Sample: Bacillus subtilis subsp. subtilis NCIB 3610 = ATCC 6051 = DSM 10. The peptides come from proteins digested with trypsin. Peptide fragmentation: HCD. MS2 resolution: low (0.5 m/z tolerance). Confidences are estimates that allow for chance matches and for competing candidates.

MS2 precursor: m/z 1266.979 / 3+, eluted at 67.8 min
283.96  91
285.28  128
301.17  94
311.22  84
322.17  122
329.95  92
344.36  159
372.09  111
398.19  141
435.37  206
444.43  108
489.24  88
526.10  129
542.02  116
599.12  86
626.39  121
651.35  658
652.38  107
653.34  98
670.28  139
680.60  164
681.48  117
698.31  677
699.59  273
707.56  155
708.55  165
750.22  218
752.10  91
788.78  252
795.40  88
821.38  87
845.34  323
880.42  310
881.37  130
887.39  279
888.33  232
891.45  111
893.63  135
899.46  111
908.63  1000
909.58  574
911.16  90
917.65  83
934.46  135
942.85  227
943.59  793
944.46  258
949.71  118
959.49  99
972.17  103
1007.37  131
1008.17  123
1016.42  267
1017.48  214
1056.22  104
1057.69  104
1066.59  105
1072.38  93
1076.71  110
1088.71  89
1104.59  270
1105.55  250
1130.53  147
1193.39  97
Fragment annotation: y2 at 322.17, y5 at 651.35, y7 at 887.39, y7(2+) at 444.43, y8 at 1016.42, y14(2+) at 845.34, y16(2+) at 942.85, y17(2+) at 1007.37, b6 at 698.31, b7 at 795.40, b7(2+) at 398.19, b8 at 908.63, b10 at 1104.59, b11(2+) at 626.39, b16(2+) at 893.63, b19(2+) at 1056.22, b8-NH3 at 891.45, y5+i at 652.38, b8+i at 909.58, y8+i at 1017.48
Assignment: QRAWGVPIPVFYAENGEPVITDETIEHVSELFR, 99%
PTMs: none; Chemical formula: C174H260N44O52; Calculated monoisotopic mass: 3797.9053 Da; Cleavages seen: 12 of 32; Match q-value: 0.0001; Neutral mass: 3797.915 Da